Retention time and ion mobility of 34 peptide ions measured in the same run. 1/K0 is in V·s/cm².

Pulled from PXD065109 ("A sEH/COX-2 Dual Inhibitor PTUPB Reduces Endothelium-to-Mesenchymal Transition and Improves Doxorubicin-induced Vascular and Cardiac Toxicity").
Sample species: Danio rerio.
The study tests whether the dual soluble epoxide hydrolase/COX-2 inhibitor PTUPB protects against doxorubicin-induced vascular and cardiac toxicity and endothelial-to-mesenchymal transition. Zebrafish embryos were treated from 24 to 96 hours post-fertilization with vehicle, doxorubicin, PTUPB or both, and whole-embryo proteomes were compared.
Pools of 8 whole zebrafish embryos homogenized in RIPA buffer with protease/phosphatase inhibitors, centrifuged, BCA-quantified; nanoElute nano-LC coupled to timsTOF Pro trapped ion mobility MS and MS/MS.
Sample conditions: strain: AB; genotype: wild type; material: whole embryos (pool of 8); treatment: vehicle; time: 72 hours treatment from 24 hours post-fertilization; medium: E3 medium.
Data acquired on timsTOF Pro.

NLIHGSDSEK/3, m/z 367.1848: 18.8 min, 1/K0 0.720
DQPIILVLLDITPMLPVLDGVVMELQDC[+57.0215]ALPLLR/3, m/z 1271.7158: 70.3 min, 1/K0 1.188
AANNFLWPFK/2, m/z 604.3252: 67.7 min, 1/K0 0.872
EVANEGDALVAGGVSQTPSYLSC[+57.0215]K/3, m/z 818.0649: 58.4 min, 1/K0 1.042
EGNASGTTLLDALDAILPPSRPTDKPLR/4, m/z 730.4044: 69.3 min, 1/K0 0.917
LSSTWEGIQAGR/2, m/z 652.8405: 61.2 min, 1/K0 0.911
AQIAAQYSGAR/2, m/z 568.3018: 50.0 min, 1/K0 0.857
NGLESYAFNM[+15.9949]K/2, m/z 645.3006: 59.0 min, 1/K0 0.906
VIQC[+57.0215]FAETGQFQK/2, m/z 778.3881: 58.6 min, 1/K0 1.000
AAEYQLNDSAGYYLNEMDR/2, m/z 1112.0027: 63.9 min, 1/K0 1.174
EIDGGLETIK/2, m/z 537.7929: 57.5 min, 1/K0 0.832
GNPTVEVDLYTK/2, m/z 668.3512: 58.1 min, 1/K0 0.925
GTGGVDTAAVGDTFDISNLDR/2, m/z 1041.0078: 65.1 min, 1/K0 1.134
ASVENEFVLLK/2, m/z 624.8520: 67.2 min, 1/K0 0.917
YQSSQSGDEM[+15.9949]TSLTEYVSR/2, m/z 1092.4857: 52.9 min, 1/K0 1.150
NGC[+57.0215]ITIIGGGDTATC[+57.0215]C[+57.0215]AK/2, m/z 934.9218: 56.1 min, 1/K0 1.083
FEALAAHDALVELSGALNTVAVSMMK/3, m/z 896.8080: 70.0 min, 1/K0 1.157
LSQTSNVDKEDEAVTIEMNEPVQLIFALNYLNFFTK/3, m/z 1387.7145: 69.2 min, 1/K0 1.175
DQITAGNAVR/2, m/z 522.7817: 49.7 min, 1/K0 0.806
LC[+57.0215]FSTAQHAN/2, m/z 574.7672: 53.5 min, 1/K0 0.845
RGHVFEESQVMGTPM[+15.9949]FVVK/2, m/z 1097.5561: 69.2 min, 1/K0 1.222
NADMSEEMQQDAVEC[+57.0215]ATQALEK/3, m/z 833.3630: 61.7 min, 1/K0 0.986
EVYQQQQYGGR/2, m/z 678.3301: 49.6 min, 1/K0 0.912
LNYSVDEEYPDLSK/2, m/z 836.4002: 57.0 min, 1/K0 1.042
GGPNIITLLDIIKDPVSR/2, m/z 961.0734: 69.5 min, 1/K0 1.190
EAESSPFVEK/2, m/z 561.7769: 52.6 min, 1/K0 0.855
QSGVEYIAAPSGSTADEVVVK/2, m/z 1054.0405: 57.6 min, 1/K0 1.162
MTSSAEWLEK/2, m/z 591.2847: 62.9 min, 1/K0 0.864
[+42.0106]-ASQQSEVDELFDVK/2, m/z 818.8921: 56.2 min, 1/K0 1.038
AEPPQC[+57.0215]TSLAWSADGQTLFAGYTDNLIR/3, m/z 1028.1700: 67.1 min, 1/K0 1.034
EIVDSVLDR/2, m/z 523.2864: 63.2 min, 1/K0 0.834
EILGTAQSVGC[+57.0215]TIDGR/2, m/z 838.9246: 59.4 min, 1/K0 1.026
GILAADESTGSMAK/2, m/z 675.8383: 59.2 min, 1/K0 0.914
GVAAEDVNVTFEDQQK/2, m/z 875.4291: 53.5 min, 1/K0 1.058